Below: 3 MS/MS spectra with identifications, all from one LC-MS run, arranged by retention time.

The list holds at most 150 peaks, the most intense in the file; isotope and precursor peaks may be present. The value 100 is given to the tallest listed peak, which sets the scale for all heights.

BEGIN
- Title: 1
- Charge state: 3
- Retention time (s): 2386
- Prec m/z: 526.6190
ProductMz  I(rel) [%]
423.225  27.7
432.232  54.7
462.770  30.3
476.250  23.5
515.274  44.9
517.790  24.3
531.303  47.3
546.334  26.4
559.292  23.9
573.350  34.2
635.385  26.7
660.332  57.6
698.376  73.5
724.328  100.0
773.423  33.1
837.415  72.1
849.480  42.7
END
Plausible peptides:
1. NFGLVPLLTM(+15.99)NNTK - 90%
Chemical formula: C70H116N18O21S
Precursor error: +4.3 ppm
Matched intensity: 58%
Source protein: NAD(P)H-quinone oxidoreductase subunit 5, chloroplastic (ndhF, P56752)
Residues the ladder does not order: N1-L4, P6-L7, T9-M10, N11-K14
Interpreted peaks: y6 at 724.328, y7 at 837.415, y6-CH4SO at 660.332, b4 at 432.232, b5 at 531.303, y9-H2O 2+ at 515.274, y7-CH4SO at 773.423, y4 at 476.250

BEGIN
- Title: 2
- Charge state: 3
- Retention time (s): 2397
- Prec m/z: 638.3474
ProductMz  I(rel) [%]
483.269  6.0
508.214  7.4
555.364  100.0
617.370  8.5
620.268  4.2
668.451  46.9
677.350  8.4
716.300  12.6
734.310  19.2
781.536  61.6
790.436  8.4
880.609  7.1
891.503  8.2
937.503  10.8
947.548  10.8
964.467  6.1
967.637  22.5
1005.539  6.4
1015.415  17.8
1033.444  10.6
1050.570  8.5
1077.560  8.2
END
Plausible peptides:
1. NTLM(+15.99)GSNPDSVLLPLVAR - 90%
Chemical formula: C82H141N23O27S
Precursor error: +6.0 ppm
Matched intensity: 76%
Residues the ladder does not order: N1-S6, P8-D9, P14-R18
Interpreted peaks: y5 at 555.364, y7 at 781.536, y6 at 668.451, y9 at 967.637, b7 at 734.310, b10-H2O at 1015.415, b7-H2O at 716.300, b10 at 1033.444, y8 at 880.609, b6 at 620.268

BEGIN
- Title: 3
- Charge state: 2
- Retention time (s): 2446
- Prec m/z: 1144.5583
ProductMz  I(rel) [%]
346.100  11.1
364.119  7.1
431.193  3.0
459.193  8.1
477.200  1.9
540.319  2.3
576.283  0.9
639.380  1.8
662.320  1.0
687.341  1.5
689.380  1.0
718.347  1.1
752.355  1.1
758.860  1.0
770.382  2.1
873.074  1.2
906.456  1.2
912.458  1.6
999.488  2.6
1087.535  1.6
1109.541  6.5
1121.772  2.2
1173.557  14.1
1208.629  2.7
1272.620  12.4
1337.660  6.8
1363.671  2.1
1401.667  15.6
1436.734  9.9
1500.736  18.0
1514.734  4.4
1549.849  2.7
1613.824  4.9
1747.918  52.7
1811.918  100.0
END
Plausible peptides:
1. M(+15.99)ESIPTIVEVSSSNM(+15.99)YDLLK - 90%
Chemical formula: C98H162N22O36S2
Precursor error: +2.5 ppm
Matched intensity: 86%
Residues the ladder does not order: M1-S3, P5-T6, N14-K20
Interpreted peaks: y16 at 1811.918, y16-CH4SO at 1747.918, y13 at 1500.736, y12 at 1401.667, y10 at 1173.557, y11 at 1272.620, y13-CH4SO at 1436.734, b4-H2O at 459.193, b3 at 364.119, y12-CH4SO at 1337.660, y14 at 1613.824, y11-CH4SO at 1208.629, y8 at 999.488, b7-H2O at 770.382, b4 at 477.200, internal PTIVEV at 639.380, y7 at 912.458, y16 2+ at 906.456

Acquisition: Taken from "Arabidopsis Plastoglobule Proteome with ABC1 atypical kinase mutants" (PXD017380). This one is from Arabidopsis thaliana. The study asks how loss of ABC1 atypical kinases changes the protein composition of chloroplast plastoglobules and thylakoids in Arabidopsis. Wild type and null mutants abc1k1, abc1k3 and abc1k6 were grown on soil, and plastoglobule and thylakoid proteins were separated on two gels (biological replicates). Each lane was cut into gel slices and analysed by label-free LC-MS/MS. Recorded for this sample: strain: Col-0; time: 2.5 weeks growth; medium: soil, 16 hour photoperiod. The protease used was trypsin. Spectra from Q Exactive.